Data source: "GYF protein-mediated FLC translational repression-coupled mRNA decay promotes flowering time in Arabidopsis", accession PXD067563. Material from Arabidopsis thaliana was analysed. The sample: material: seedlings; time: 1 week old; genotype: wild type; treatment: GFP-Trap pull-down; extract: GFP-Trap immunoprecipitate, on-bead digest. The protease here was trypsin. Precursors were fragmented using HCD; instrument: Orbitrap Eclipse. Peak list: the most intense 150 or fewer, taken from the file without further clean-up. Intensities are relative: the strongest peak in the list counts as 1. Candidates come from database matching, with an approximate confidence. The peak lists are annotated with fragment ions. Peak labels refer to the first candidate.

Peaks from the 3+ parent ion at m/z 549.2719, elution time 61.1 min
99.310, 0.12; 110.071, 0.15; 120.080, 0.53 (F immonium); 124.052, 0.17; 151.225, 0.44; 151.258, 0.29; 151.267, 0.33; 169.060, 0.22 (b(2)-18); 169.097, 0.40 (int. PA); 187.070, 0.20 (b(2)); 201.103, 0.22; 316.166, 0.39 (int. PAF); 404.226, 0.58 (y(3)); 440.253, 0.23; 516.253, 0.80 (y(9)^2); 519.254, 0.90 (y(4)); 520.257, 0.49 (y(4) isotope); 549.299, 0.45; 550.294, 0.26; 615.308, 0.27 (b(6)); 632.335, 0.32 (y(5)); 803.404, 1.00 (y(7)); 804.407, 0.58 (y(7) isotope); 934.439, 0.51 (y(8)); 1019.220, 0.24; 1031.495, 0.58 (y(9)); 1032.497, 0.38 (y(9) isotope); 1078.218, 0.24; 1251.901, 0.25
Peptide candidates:
1. EGLPAFPMGNIDQTR (prob. 0.99)
Share of listed intensity explained: 71%; Backbone bonds with an ion: 7 of 14; Organism: Arabidopsis thaliana; Order not shown by the fragments: E1-G2, L3-F6, G9-N10, Q13-R15